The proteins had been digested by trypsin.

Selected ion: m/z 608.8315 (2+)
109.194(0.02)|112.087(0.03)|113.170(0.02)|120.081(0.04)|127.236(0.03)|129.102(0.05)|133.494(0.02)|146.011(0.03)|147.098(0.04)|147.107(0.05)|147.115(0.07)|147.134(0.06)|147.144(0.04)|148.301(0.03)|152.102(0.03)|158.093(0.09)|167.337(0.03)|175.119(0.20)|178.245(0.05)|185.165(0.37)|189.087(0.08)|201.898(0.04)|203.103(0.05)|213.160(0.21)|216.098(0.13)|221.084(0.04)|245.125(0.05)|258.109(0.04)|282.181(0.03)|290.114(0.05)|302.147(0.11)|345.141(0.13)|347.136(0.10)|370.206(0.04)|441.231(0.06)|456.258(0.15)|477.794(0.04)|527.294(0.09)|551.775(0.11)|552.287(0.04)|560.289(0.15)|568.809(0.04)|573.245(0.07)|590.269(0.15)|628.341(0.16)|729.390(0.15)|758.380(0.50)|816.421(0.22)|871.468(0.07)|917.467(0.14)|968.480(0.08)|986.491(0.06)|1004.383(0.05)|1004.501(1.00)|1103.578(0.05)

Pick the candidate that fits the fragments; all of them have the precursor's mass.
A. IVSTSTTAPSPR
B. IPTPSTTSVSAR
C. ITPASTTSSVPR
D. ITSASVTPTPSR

The answer is IVSTSTTAPSPR, option A. In terms of matched b and y ions, the counts are 11 for A, 3 for B, 3 for C and 3 for D.

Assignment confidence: very strong
Peak identities:
- 112.09: imm. R-NH3
- 158.09: y1-NH3+
- 175.12: y1+
- 185.17: a2+
- 189.09: int ST
- 203.10: int TT
- 213.16: b2+
- 282.18: b3-H2O+
- 456.26: y4+
- 527.29: y5+
- 552.29: y11++
- 628.34: y6+
- 729.39: y7+
- 816.42: y8+
- 917.47: y9+
- 986.49: y10-H2O+
- 1004.50: y10+
- 1103.58: y11+